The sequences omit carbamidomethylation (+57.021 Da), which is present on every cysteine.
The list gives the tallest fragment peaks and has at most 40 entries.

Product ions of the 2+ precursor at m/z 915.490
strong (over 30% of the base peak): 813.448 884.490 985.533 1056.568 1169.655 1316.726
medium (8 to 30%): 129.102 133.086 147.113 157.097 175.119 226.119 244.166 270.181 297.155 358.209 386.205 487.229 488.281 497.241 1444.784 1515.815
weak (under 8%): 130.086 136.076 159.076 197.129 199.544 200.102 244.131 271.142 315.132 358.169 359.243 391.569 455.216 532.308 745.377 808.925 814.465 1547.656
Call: GVSAAQFIATAPVEEIAR
Match probability: 99%
Modified residues: none | Chemical formula: C81H132N22O26 | Intensity explained: 81% | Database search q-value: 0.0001 | Order not shown by the fragments: G1-V2, P12-E14, I16-A17
Interpreted peaks: 1056.568 (y10); 1169.655 (y11); 813.448 (y7); 985.533 (y9); 1316.726 (y12); 884.490 (y8); 1444.784 (y13); 129.102 (a2); 175.119 (y1); 297.155 (b4-H2O); 226.119 (b3-H2O); 1515.815 (y14); 386.205 (b5); 358.209 (a5); 488.281 (y4); 497.241 (b6-NH3); 157.097 (b2); 197.129 (int PV); 200.102 (int AQ); 271.142 (int AAQ); 359.243 (y3); 455.216 (int PVEE); 159.076 (int SA); 244.131 (b3)

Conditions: The enzyme used for digestion was trypsin. Fragmentation was carried out by HCD, with Q Exactive as the instrument.